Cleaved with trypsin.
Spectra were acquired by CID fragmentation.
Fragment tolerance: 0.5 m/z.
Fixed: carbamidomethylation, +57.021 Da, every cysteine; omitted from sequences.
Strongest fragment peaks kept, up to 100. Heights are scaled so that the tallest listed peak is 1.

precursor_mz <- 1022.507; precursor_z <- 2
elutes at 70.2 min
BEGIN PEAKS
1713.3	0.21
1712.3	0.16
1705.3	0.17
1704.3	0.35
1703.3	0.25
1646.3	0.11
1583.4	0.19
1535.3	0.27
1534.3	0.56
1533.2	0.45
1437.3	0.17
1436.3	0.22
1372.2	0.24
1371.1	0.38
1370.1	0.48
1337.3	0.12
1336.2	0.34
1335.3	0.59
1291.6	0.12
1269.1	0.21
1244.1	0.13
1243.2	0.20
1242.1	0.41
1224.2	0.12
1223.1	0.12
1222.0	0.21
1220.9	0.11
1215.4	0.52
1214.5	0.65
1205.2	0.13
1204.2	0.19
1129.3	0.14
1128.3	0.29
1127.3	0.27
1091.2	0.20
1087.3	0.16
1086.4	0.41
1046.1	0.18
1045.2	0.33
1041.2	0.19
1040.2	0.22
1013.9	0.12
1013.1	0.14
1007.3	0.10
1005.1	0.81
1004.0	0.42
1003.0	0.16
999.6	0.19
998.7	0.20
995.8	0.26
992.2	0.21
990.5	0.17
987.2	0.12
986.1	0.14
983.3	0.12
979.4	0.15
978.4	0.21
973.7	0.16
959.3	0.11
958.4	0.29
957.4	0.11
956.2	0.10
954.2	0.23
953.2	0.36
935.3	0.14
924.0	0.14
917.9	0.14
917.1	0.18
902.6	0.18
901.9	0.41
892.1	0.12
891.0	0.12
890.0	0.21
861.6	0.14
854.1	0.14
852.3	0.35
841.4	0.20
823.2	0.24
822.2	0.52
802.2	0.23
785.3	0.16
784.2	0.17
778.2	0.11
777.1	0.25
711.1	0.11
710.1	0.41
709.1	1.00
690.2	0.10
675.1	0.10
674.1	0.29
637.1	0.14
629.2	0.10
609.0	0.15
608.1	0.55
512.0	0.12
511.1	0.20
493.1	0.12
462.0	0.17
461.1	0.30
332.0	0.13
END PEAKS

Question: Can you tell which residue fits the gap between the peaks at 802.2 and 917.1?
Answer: Observed 114.9, residue mass 115.0, matched to aspartate (D).

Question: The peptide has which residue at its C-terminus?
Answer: K, lysine.

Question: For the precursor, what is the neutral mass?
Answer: Applying (m/z − 1.00728) × 2 yields 2042.999 Da.

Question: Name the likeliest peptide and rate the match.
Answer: {"GALVGLYQDSSMLTFEGQK": "99%"}

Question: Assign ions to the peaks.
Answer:
332.0  y3+
461.1  y4+
493.1  b6-H2O+
511.1  b6+
608.1  y5+
609.0  y5+ isotope
674.1  b7+
675.1  b7+ isotope
709.1  y6+
710.1  y6+ isotope
784.2  b8-H2O+
802.2  b8+
822.2  y7+
823.2  y7+ isotope
852.3  y15++
901.9  y16++
917.1  b9+
935.3  y8-H2O+
953.2  y8+
954.2  y8+ isotope
958.4  y17++
1040.2  y9+
1091.2  b11+
1127.3  y10+
1242.1  y11+
1243.2  y11+ isotope
1335.3  b13+
1336.2  b13+ isotope
1370.1  y12+
1371.1  y12+ isotope
1436.3  b14+
1437.3  b14+ isotope
1533.2  y13+
1583.4  b15+
1646.3  y14+

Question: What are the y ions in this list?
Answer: y3, y4, y5, y6, y7, y8, y9, y10, y11, y12, y13, y14, y15, y16 and y17.

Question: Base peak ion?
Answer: Identity of m/z 709.1: y6+ - the last 6 residues (TFEGQK), charge 1+.

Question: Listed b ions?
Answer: b6, b7, b8, b9, b11, b13, b14 and b15.